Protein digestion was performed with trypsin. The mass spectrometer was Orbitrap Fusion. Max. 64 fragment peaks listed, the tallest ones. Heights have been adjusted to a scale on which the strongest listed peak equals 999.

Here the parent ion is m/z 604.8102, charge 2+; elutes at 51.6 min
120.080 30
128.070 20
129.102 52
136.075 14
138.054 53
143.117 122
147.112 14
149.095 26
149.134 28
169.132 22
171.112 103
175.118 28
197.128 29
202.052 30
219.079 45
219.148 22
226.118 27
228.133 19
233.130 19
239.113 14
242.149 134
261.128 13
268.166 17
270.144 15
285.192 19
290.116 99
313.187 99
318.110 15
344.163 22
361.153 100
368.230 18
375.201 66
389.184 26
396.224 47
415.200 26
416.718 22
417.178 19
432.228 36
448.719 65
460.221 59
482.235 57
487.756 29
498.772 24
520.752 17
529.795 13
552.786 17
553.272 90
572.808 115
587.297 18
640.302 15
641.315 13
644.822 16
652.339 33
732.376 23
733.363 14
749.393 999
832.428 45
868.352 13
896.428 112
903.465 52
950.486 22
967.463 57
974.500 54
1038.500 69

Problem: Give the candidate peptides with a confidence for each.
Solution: AVAAM[+15.9949]PVAGSYR
Estimated probability: 99%

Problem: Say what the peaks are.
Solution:
m/z 136.075: imm(Y)
m/z 143.117: a2
m/z 169.132: int. PV-CO
m/z 171.112: b2
m/z 175.118: y1
m/z 197.128: int. PV
m/z 219.079: int. AM[+15.9949]
m/z 228.133: int. VAG
m/z 242.149: b3
m/z 268.166: int. PVA
m/z 285.192: a4
m/z 290.116: int. AAM[+15.9949]
m/z 313.187: b4
m/z 344.163: int. M[+15.9949]PV
m/z 375.201: y7(2+)
m/z 389.184: int. VAAM[+15.9949]
m/z 396.224: b5-CH4SO
m/z 415.200: int. AM[+15.9949]PV
m/z 416.718: y8-CH4SO(2+)
m/z 432.228: a5
m/z 448.719: y8(2+)
m/z 460.221: b5
m/z 482.235: y4
m/z 553.272: y5
m/z 572.808: p-CH4SO(2+)
m/z 652.339: y6
m/z 749.393: y7
m/z 832.428: y8-CH4SO
m/z 896.428: y8
m/z 903.465: y9-CH4SO
m/z 967.463: y9
m/z 974.500: y10-CH4SO
m/z 1038.500: y10

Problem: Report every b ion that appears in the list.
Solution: b2, b3, b4 and b5.